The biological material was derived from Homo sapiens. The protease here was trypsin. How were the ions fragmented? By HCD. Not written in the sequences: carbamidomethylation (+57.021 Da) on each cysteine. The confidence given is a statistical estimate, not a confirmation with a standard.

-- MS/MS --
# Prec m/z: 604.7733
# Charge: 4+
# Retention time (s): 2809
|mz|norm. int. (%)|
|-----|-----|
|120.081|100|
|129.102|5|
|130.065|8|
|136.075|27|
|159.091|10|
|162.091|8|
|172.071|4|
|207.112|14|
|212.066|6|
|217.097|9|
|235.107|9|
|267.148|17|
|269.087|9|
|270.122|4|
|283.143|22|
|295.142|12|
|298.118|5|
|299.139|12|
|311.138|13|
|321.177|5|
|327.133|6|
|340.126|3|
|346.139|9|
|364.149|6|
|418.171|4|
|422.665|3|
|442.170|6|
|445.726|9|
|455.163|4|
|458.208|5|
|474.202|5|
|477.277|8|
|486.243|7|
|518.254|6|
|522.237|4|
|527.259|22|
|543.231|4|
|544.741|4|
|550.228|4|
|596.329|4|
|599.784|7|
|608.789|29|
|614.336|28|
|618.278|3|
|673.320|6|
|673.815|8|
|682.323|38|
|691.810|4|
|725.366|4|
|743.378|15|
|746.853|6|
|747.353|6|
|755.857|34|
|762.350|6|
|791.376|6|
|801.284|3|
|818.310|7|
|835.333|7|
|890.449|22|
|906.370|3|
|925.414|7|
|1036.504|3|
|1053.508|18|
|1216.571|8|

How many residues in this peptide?
19 residues in total.

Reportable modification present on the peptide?
Nope.

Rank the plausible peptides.
FSEWGNNAFFYYFEHRSSK, 99%

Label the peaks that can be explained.
- 321.177: y3
- 477.277: y4
- 614.336: y5
- 743.378: y6
- 890.449: y7
- 445.726: y7^2
- 1053.508: y8
- 527.259: y8^2
- 1216.571: y9
- 608.789: y9^2
- 682.323: y10^2
- 755.857: y11^2
- 791.376: y12^2
- 235.107: b2
- 364.149: b3
- 550.228: b4
- 835.333: b7
- 906.370: b8
- 129.102: y1-18
- 596.329: y5-18
- 725.366: y6-18
- 518.254: y8-18^2
- 599.784: y9-18^2
- 673.320: y10-18^2
- 673.815: y10-17^2
- 746.853: y11-18^2
- 925.414: y15-17^2
- 217.097: b2-18
- 346.139: b3-18
- 818.310: b7-17
- 207.112: a2
- 522.237: a4
- 172.071: int GN
- 267.148: int FF-28
- 283.143: int FY-28
- 295.142: int FF
- 299.139: int YY-28
- 311.138: int FY
- 327.133: int YY
- 458.208: int FFY
- 474.202: int FYY
- 120.081: imm(F)
- 136.075: imm(Y)
- 159.091: imm(W)
- 747.353: y11-18^2 isotope

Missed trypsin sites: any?
Uncut after R16; total 1.

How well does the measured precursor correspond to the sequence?
The calculated m/z is 604.7750, so the error is -2.8 ppm.

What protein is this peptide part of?
Cholinesterase (BCHE, P06276), residues 437 to 455.